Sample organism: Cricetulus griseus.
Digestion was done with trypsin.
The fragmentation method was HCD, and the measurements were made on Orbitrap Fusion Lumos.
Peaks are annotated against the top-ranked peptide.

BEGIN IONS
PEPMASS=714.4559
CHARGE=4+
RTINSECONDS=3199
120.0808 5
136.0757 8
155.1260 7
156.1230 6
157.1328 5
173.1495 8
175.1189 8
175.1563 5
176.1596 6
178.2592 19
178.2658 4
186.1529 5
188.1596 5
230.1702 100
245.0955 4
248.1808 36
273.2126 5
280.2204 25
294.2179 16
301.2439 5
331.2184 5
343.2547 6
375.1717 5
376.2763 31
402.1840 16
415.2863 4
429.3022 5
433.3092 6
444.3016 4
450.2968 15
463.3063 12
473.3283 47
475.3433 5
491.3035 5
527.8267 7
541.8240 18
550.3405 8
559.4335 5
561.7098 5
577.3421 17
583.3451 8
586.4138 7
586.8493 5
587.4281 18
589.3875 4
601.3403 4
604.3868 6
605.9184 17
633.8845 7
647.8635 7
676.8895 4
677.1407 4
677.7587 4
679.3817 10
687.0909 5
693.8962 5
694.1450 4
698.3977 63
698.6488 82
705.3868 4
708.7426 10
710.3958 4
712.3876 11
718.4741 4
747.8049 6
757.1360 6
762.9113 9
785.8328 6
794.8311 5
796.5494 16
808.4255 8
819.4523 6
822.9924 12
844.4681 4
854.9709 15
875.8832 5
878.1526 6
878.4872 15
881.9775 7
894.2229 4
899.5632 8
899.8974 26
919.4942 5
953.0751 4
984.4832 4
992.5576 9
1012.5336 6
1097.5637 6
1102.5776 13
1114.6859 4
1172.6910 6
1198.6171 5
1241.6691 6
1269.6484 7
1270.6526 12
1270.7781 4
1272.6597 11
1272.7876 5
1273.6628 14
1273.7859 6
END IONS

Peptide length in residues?
It has 15 residues.

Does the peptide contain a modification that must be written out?
Yes, record a TMT 6/10/11-plex tag on the N-terminus, a TMT 6/10/11-plex tag on K5, a TMT 6/10/11-plex tag on K7, a TMT 6/10/11-plex tag on K10 and a TMT 6/10/11-plex tag on K15.

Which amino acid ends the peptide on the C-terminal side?
K = lysine.

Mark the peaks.
376.2763 [y1], 473.3283 [y2], 586.4138 [y3], 796.5494 [y5], 605.9184 [y7(2+)], 561.7098 [y9(3+)], 343.2547 [b1], 601.3403 [b3], 1172.6910 [b6], 586.8493 [b6(2+)], 822.9924 [b8(2+)], 687.0909 [b10(3+)], 757.1360 [b12(3+)], 794.8311 [b13(3+)], 444.3016 [a2], 230.1702 [whole tag]

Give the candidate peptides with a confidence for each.
(tmt)-LEEVK(tmt)DK(tmt)DGK(tmt)PLLPK(tmt)
Match probability: 99%
Lower-ranked matches: none found

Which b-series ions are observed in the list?
b1, b3, b6, b8, b10, b12 and b13.

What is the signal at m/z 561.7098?
The identity of the m/z 561.7098 peak is y9(3+): the last 9 residues (KDGKPLLPK), charge 3+.

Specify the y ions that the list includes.
y1, y2, y3, y5, y7 and y9.